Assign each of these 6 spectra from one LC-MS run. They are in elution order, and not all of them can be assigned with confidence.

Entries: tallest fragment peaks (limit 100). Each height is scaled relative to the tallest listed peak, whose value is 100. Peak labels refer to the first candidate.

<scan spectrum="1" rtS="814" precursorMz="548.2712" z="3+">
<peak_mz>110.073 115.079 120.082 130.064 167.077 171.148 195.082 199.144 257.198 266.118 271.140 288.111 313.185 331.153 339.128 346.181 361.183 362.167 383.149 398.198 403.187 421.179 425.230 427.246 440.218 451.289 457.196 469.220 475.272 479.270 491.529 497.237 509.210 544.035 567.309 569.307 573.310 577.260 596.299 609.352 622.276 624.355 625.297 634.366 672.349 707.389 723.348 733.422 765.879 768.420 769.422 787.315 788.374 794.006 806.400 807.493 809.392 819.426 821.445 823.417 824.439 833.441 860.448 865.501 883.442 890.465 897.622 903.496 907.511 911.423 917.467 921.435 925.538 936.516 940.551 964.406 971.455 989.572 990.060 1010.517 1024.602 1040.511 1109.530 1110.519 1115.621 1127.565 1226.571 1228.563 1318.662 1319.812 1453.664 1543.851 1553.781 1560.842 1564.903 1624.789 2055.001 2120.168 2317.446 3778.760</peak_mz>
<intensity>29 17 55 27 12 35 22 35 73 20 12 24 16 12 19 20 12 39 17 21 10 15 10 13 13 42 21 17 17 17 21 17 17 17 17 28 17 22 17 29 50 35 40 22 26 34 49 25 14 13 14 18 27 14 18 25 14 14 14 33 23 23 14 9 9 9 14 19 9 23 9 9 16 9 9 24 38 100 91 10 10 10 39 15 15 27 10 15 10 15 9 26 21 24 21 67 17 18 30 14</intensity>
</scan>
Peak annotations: immonium F (120.08); a2 (171.15); b2 (199.14); y7++ (362.17); y6 (622.28); b7 (672.35); y7 (723.35); b8 (819.43); y9 (971.46); y11-H2O (1109.53); y11-NH3 (1110.52); b15 (1553.78)
Interpretation: VVESTGVFTTM[+15.9949]EKAGA
Estimated confidence: strong, 90%
Other candidates: n/a
Molecular formula: C70H115N17O26S; Calculated mass: 1641.7920 Da; Cleavages seen: 6 of 15; Protein match: Glyceraldehyde-3-phosphate dehydrogenase (GAPDH, P04406); Protein positions: 95-110; Stretches of unproven order: E3-V7, M11-G15

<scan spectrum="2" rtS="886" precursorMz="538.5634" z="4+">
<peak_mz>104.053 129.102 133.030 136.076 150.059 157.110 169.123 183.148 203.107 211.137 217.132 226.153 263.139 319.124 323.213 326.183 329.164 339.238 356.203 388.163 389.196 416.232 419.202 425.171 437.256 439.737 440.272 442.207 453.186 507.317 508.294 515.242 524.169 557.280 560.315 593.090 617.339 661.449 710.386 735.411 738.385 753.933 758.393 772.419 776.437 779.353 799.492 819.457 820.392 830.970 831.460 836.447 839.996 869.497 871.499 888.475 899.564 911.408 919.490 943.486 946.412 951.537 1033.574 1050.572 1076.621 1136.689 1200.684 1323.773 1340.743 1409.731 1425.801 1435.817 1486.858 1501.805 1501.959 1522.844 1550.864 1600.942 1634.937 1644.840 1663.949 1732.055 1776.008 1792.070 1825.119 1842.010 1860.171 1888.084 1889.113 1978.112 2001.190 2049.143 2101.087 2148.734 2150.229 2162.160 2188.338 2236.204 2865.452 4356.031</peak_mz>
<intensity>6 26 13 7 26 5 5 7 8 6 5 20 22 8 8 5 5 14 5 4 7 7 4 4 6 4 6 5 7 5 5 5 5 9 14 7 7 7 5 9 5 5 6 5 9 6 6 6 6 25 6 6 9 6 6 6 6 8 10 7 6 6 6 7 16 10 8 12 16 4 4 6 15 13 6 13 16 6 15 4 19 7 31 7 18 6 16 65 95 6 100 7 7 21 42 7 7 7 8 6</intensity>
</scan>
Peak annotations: immonium M (104.05); y1 (150.06); a2 (183.15); y2 (263.14); b3 (339.24); b15+++ (560.32); b6 (661.45); b13++ (753.93); y7-H2O (758.39); b15-H2O++ (830.97); b15-NH3++ (831.46); b16 (1776.01); b17 (1889.11)
Interpretation: LPKPPKPVSKM[+15.9949]RMATPLLM
Estimated confidence: weak, 55%
Other candidates: LPKPPKPVSKMRM[+15.9949]ATPLLM (very weak, 35%)
Protein match: HLA class II histocompatibility antigen gamma chain (CD74, P04233); Protein positions: 97-115

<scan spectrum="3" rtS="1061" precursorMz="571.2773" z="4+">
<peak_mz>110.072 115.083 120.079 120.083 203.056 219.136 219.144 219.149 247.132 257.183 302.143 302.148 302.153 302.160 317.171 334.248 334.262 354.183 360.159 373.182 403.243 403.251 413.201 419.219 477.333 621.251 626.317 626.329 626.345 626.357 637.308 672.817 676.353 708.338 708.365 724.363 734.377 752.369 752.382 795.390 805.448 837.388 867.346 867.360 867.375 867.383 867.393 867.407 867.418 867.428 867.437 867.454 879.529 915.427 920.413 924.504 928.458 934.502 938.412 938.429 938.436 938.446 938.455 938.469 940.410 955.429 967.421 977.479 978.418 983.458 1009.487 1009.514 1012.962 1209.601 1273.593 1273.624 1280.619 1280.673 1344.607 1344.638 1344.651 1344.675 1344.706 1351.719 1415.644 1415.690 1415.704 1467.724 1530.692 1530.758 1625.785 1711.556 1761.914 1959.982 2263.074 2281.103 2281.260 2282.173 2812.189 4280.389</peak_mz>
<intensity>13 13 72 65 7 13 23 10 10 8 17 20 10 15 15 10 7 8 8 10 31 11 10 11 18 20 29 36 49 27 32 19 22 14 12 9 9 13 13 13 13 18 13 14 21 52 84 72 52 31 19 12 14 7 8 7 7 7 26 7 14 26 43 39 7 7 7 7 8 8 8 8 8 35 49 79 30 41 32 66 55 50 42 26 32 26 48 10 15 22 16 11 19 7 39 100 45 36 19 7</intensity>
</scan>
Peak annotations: immonium F (120.08); a2 (219.15); y2 (302.15); y3 (373.18); b3 (403.24); y5 (626.35); y10++ (637.31); y11++ (672.82); y12++ (708.34); b6 (752.37); b7 (867.39); b8-H2O (920.41); b8 (938.44); y16++ (940.41); b16++ (955.43); b9 (1009.49); y10-CH4SO (1209.60); y10 (1273.62); y11 (1344.65); y12 (1415.69); y13 (1530.69)
Interpretation: FVRFDSDAASQRM[+15.9949]EPRAPW
Estimated confidence: strong, 90%
Other candidates: n/a
Molecular formula: C100H148N30O30S; Calculated mass: 2281.0698 Da; Cleavages seen: 8 of 18; Protein match: HLA class I histocompatibility antigen, A alpha chain (HLA-A, P04439); Protein positions: 57-75; Stretches of unproven order: F1-R3, F4-S6, S10-E14, P15-R16, P18-W19

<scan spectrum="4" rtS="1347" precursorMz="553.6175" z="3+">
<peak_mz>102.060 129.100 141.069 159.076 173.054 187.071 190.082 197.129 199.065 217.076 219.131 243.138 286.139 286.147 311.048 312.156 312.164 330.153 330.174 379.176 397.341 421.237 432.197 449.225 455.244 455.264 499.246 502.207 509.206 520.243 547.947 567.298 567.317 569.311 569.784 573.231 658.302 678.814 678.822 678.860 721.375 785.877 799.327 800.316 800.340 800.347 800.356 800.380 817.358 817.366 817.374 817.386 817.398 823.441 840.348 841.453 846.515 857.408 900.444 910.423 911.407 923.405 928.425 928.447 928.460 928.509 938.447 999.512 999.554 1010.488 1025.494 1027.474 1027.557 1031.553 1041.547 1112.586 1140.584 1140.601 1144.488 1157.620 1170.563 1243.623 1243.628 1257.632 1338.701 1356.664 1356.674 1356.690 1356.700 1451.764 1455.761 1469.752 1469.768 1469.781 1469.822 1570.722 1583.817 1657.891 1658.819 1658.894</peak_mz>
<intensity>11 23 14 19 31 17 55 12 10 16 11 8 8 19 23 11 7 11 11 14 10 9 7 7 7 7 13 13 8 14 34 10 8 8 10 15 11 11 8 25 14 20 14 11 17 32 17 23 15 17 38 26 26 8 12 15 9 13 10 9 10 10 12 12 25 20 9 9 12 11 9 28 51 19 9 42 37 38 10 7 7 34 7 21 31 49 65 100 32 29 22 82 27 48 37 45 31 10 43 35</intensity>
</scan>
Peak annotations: a2 (159.08); y2-NH3 (173.05); b2 (187.07); y2 (190.08); y3-NH3 (286.14); b5 (573.23); b7 (800.36); b8 (928.45); b9-NH3 (1010.49); b10 (1140.60); b12 (1356.67); b13 (1469.75)
Interpretation: ADDDRLNKVISELNG
Estimated confidence: very strong, 99%
Other candidates: n/a
Molecular formula: C68H115N21O27; Calculated mass: 1657.8271 Da; Cleavages seen: 7 of 14; Protein match: Large ribosomal subunit protein P2 (RPLP2, P05387); Protein positions: 34-48; Stretches of unproven order: A1-D2, D3-R5, L6-N7, V9-I10, S11-E12, N14-G15

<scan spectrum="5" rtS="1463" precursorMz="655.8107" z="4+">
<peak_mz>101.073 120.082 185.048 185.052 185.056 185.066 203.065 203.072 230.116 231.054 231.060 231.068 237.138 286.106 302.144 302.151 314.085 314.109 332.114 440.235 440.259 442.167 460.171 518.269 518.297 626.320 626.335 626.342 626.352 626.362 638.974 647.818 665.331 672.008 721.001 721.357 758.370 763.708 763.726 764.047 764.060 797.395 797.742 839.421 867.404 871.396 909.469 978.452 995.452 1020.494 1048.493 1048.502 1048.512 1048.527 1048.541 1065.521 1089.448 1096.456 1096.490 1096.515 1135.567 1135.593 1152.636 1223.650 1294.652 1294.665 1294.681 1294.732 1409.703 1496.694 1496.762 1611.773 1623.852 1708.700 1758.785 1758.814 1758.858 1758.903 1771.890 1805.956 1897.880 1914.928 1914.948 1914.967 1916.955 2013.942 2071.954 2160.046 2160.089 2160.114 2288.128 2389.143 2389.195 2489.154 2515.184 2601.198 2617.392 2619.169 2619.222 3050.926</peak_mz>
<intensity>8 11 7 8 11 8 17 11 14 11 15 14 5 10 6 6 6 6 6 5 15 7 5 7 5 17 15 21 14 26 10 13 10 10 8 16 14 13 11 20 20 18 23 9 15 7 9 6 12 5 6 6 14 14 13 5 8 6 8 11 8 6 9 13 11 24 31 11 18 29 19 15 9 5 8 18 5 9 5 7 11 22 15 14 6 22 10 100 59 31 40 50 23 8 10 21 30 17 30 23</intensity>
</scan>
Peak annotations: immonium F (120.08); a2 (203.07); b2 (231.06); y2 (302.15); b3 (332.11); b4 (460.17); y5 (626.34); y17+++ (638.97); y18+++ (672.01); y20+++ (763.71); y20+++ M+1 (764.05); y21+++ (797.40); y16-NH3++ (871.40); y9-NH3 (1048.53); y10-NH3 (1135.57); y11 (1223.65); y12 (1294.67); y13 (1409.70); y15 (1611.77); y16 (1758.81); y17-NH3 (1897.88); y17 (1914.93)
Interpretation: DDTQFVRFDSDAASPRGEPRAPW
Estimated confidence: very strong, 99%
Other candidates: n/a
Molecular formula: C114H166N34O38; Calculated mass: 2619.2102 Da; Cleavages seen: 12 of 22; Protein match: HLA class I histocompatibility antigen, C alpha chain (HLA-C, P10321); Protein positions: 53-75; Stretches of unproven order: D9-S10, A13-E18, P19-A21, P22-W23

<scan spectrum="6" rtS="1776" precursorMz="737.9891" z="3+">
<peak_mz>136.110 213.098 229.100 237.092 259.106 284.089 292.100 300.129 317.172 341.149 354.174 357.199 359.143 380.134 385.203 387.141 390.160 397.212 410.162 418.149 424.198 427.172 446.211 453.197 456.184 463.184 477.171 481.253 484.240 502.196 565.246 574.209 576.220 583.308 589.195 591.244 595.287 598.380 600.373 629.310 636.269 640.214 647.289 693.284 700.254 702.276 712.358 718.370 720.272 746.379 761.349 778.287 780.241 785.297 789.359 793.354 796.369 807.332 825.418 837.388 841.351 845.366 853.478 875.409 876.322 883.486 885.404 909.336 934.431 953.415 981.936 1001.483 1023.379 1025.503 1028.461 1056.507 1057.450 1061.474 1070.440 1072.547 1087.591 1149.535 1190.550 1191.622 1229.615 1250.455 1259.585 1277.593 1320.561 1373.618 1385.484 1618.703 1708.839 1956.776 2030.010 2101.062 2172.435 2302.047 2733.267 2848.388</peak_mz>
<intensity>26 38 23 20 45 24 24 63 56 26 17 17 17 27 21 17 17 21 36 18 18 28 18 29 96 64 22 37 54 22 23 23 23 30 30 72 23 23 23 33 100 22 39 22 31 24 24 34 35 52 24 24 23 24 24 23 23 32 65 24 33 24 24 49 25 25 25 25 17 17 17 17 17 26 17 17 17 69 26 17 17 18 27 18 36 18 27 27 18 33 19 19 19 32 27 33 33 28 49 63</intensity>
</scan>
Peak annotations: y3 (410.16); b4 (463.18); y5 (636.27); b7 (746.38); b8 (875.41); b9 (1061.47); b10 (1190.55); b11-H2O (1259.59); b11 (1277.59); b12-H2O (1373.62); y14-H2O (1618.70)
Interpretation: YPSDIAVEWESNGQPENNY
Estimated confidence: strong, 90%
Other candidates: n/a
Molecular formula: C97H134N24O36; Calculated mass: 2210.9393 Da; Cleavages seen: 8 of 18; Stretches of unproven order: Y1-D4, I5-V7, N12-Q14, P15-E16, N17-Y19

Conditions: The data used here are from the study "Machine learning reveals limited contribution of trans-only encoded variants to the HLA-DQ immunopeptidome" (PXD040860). Sample organism: Homo sapiens. Conditions of this sample: run type: fraction series; strain: IHW09031; material: HLA-homozygous B lymphoblastoid cells; medium: RPMI with 15% fetal bovine serum and sodium pyruvate; extract: HLA-DQ-bound peptides (SPVL3 antibody affinity eluate); fraction: RP-HPLC fraction 22. Enzyme field: none; sample not digested. MS/MS acquired on TripleTOF 5600.